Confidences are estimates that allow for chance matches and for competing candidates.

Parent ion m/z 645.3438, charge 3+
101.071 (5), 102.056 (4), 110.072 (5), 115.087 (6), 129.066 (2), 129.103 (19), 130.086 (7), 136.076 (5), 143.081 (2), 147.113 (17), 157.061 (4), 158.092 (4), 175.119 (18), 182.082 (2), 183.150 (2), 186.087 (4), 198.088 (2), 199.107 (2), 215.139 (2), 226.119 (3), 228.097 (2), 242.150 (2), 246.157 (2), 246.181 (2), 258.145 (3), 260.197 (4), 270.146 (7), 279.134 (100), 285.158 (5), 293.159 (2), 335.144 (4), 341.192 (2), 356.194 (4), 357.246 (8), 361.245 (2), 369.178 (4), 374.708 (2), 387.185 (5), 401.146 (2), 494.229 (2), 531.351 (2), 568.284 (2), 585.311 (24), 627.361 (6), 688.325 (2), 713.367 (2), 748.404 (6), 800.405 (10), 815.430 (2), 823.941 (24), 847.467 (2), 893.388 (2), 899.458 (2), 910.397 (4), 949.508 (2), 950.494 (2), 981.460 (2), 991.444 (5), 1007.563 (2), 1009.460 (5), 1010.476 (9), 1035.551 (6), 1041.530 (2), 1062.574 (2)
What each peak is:
- immonium Q, 101.071
- b2-H2O, 157.061
- y1-NH3, 158.092
- y1, 175.119
- internal AAV, 242.150
- internal AVS, 258.145
- b3-H2O, 270.146
- y5++, 293.159
- internal PSR, 341.192
- y5-NH3, 568.284
- y5, 585.311
- y6, 713.367
- y7, 800.405
- y16-NH3++, 815.430
- y16++, 823.941
- y8, 899.458
- a11, 1007.563
- b11, 1035.551
- y10, 1041.530
Proposed peptide: SSLPSRPPAAAVSQPQGQR
Conf.: 0.90
Mods: none | Calculated mass: 1933.0130 Da | Mass error: -1.8 ppm | Explained intensity: 30% | Cleavages seen: 7 of 18 | Order not shown by the fragments: S1-L3, P4-A9, P15-Q18

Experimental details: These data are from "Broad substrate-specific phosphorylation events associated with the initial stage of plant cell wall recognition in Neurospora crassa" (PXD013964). Sample species: Neurospora crassa. Sample conditions: strain: FGSC 2489; genotype: wild type; medium: Vogel's salts, pre-grown on 2% sucrose; treatment: D-galacturonic acid + L-rhamnose; dose: 1 mM each; time: 2 minute. Peptides were produced with trypsin as the protease. Instrument: Q Exactive.